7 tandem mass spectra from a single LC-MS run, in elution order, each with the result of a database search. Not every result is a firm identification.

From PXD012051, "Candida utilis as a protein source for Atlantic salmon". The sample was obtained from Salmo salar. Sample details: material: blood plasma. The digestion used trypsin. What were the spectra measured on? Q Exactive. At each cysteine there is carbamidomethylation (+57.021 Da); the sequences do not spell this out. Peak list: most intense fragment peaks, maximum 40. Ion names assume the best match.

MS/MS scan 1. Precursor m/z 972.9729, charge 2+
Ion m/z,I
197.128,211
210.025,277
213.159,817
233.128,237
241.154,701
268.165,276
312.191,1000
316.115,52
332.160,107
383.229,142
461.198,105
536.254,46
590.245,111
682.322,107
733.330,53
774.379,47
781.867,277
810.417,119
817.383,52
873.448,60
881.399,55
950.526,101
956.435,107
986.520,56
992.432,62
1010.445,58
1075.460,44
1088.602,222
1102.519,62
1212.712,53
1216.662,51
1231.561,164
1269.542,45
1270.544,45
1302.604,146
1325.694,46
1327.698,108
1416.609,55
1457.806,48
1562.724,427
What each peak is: 312.19 = b3 | 213.16 = a2 | 241.15 = b2 | 1562.72 = y12 | 781.87 = y12++ | 1231.56 = y9 | 1302.60 = y10 | 383.23 = b4 | 810.42 = y6 | 590.25 = int PYAEE | 682.32 = y5 | 332.16 = int APY | 1102.52 = y8 | 733.33 = y11++ | 817.38 = y13++ | 536.25 = y4-NH3
First choice: [Delta:H(2)C(2)]-TLAAPYAEEYKEQMFK, favoured, 80%

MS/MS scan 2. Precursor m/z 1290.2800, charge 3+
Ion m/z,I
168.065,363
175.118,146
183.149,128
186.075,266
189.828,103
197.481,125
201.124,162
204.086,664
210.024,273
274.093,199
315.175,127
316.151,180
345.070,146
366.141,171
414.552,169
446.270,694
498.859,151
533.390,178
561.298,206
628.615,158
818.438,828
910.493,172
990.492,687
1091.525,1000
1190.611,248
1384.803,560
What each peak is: 1091.53 = y11 | 818.44 = y8 | 446.27 = y4 | 990.49 = y10 | 1190.61 = y12 | 561.30 = y5 | 316.15 = int SLD | 201.12 = int SL | 175.12 = y1
First choice: IEASSPLGLQTSLYYSAM[Oxidation]SESTSEEVTGDGSLDGTIR selected as M+1, uncertain, 55%

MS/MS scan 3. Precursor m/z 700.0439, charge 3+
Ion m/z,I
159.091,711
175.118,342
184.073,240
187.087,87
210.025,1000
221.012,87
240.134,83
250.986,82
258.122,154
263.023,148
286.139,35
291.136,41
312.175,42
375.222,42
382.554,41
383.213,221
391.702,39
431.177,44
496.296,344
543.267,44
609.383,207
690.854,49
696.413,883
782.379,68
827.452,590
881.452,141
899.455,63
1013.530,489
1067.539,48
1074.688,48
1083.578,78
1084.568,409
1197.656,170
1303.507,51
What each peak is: 696.41 = y6 | 159.09 = W immonium | 827.45 = y7 | 1013.53 = y8 | 1084.57 = y9 | 496.30 = y4 | 175.12 = y1 | 383.21 = y3 | 609.38 = y5 | 1197.66 = y10 | 258.12 = int WA | 881.45 = b8-H2O | 187.09 = b3++ | 240.13 = b2-H2O | 1083.58 = b10 | 782.38 = b7-H2O | 899.46 = b8 | 1067.54 = y9-NH3 | 543.27 = b5 | 312.18 = y2 | 286.14 = int DGL
First choice: EKDGLWAVLAWMSILAHR selected as M+2, secure, 99%
Molecular formula: C97H150N26O24S
Calculated mass: 2095.1037 Da
Explained intensity: 73%
Backbone bonds with an ion: 12 of 17

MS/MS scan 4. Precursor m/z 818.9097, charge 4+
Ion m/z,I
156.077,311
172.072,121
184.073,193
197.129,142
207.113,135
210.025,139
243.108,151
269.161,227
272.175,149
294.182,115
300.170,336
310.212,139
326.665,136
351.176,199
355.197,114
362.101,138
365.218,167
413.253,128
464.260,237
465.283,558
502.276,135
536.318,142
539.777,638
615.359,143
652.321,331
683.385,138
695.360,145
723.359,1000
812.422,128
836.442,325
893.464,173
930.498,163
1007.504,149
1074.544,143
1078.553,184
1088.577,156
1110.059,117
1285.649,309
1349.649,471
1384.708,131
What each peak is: 723.36 = b8 | 539.78 = b12++ | 1349.65 = y13 | 652.32 = b7 | 836.44 = b9 | 1285.65 = y13-CH4SO | 464.26 = b5 | 351.18 = b4 | 1078.55 = b12 | 893.46 = b10 | 365.22 = y3 | 930.50 = y8 | 1088.58 = y10 | 243.11 = int GNA | 1007.50 = b11 | 695.36 = a8 | 615.36 = y5 | 362.10 = int MDD | 326.67 = b7++ | 502.28 = y4 | 172.07 = int GN | 294.18 = y2
First choice: HGGVIMGAIGNAVGLMDDLVGGM[Oxidation]SALSDLHAFK selected as M+3, probable, 90%
Molecular formula: C141H229N39O44S3
Calculated mass: 3268.6043 Da
Explained intensity: 62%
Backbone bonds with an ion: 15 of 32
Organism: Salmo salar

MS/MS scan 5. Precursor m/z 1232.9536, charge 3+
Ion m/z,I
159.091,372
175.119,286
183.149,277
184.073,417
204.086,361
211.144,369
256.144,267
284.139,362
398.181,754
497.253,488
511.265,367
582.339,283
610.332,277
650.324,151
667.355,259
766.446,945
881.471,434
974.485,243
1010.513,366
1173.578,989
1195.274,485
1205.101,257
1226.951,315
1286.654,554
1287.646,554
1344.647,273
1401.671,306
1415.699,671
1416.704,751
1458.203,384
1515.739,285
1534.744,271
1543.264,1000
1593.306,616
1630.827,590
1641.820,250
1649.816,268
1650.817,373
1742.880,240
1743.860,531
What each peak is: 1173.58 = y9 | 766.45 = y6 | 398.18 = int PWN | 1416.70 = y11 13C | 1415.70 = y11 | 1630.83 = y13 | 1287.65 = y10 13C | 1286.65 = y10 | 1743.86 = y29++ | 497.25 = y8-NH3++ | 881.47 = y7 | 1650.82 = y28++ | 159.09 = W immonium | 211.14 = b2 | 511.27 = b4 | 1010.51 = y8 | 284.14 = int PW | 1226.95 = precursor-H2O+++ | 175.12 = y1 | 1515.74 = y25++ | 582.34 = a5 | 183.15 = a2 | 610.33 = b5 | 256.14 = int PW-CO | 667.36 = b6 | 650.32 = b6-NH3
First choice: LPWNVGLLNYETIAEETVSKEIYEDTYTLLR and an aluminium ion in place of three protons (+23.958 Da), position not fixed by the fragments, uncertain, 40%

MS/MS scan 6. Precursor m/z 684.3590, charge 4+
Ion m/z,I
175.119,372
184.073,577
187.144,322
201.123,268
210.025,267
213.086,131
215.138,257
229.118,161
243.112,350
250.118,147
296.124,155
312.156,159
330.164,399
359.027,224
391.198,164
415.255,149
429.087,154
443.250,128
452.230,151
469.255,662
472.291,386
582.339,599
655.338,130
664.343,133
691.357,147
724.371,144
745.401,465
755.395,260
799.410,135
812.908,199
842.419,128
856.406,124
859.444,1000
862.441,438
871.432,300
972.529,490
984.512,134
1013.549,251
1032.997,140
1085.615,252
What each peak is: 859.44 = y6 | 469.26 = y3 | 582.34 = y4 | 972.53 = y7 | 745.40 = y5 | 330.16 = b3 | 175.12 = y1 | 187.14 = a2 | 201.12 = int DI-CO | 215.14 = b2 | 1085.62 = y8 | 1013.55 = b9 | 812.91 = y13++ | 391.20 = int INY | 229.12 = int DI | 312.16 = b3-H2O | 452.23 = y3-NH3 | 415.26 = a4 | 1033.00 = y17++ | 213.09 = int DP | 443.25 = b4 | 842.42 = y6-NH3
First choice: ITDIVKDLDPDTAMVLINYIFFR + a sodium ion in place of a proton (+21.982 Da) (site open), probable, 90%
Organism: Salmo salar

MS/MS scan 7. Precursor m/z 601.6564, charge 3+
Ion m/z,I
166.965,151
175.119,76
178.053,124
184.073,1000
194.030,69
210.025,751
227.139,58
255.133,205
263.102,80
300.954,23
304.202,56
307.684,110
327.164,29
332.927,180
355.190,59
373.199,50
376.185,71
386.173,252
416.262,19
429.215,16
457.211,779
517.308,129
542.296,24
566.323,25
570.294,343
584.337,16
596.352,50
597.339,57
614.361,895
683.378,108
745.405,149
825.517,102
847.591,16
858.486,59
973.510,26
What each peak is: 614.36 = y5 | 457.21 = b4 | 570.29 = b5 | 386.17 = b3 | 255.13 = b2 | 745.41 = y6 | 517.31 = y4 | 307.68 = y5++ | 683.38 = b6 | 263.10 = int FD | 175.12 = y1 | 376.19 = int LFD | 858.49 = y7 | 227.14 = a2 | 597.34 = y5-NH3 | 596.35 = y5-H2O | 327.16 = int PTQ | 973.51 = y8 | 542.30 = a5 | 416.26 = y3 | 429.22 = a4
First choice: [Delta:H(2)C(2)]-VEMAILFDLMPTQIR, probable, 90%
Calculated mass: 1801.9470 Da
Explained intensity: 57%
Backbone bonds with an ion: 12 of 14
Organism: Salmo salar